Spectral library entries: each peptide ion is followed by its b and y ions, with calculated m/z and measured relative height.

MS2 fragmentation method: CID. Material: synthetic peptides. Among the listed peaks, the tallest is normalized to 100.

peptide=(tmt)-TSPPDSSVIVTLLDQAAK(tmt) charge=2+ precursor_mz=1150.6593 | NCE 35
331.218,2 <b1>
376.276,9 <y1>
418.250,19 <b2>
447.313,9 <y2>
518.350,8 <y3>
646.409,44 <y4>
727.382,89 <b5>
761.435,16 <y5>
814.414,8 <b6>
874.520,18 <y6>
893.512,1 <y15^2>
901.446,9 <b7>
942.038,39 <y16^2>
985.554,4 <y17^2>
987.604,16 <y7>
1000.515,22 <b8>
1088.651,43 <y8>
1113.599,27 <b9>
1187.720,26 <y9>
1212.667,25 <b10>
1300.804,26 <y10>
1313.715,8 <b11>
1399.872,8 <y11>
1426.799,10 <b12>
1486.904,7 <y12>
1539.883,14 <b13>
1573.936,100 <y13>
1654.910,47 <b14>
1688.963,4 <y14>
1782.969,6 <b15>
1786.016,10 <y15>
1854.006,8 <b16>
1883.069,36 <y16>
1925.043,9 <b17>
1970.101,9 <y17>

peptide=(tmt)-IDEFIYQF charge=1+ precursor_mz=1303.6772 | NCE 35
457.208,2 <y3>
458.281,42 <b2>
587.324,43 <b3>
717.361,8 <y5>
734.392,80 <b4>
847.476,100 <b5>
1010.540,51 <b6>
1138.598,43 <b7>

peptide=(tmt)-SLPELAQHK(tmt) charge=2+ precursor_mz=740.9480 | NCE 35
317.202,30 <b1>
376.276,40 <y1>
413.261,3 <y5^2>
430.286,47 <b2>
477.782,2 <y6^2>
513.335,32 <y2>
526.309,11 <y7^2>
527.339,3 <b3>
553.314,1 <b8^2>
582.851,8 <y8^2>
641.393,13 <y3>
656.382,26 <b4>
712.430,28 <y4>
769.466,16 <b5>
825.514,25 <y5>
840.503,19 <b6>
954.557,3 <y6>
968.561,23 <b7>
1051.610,100 <y7>
1105.620,17 <b8>
1164.694,12 <y8>

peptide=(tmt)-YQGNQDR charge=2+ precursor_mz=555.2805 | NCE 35
175.119,23 <y1>
290.146,2 <y2>
393.234,20 <b1>
418.204,3 <y3>
521.292,33 <b2>
532.247,11 <y4>
578.314,10 <b3>
589.269,18 <y5>
692.357,19 <b4>
717.327,17 <y6>
820.415,17 <b5>
935.442,100 <b6>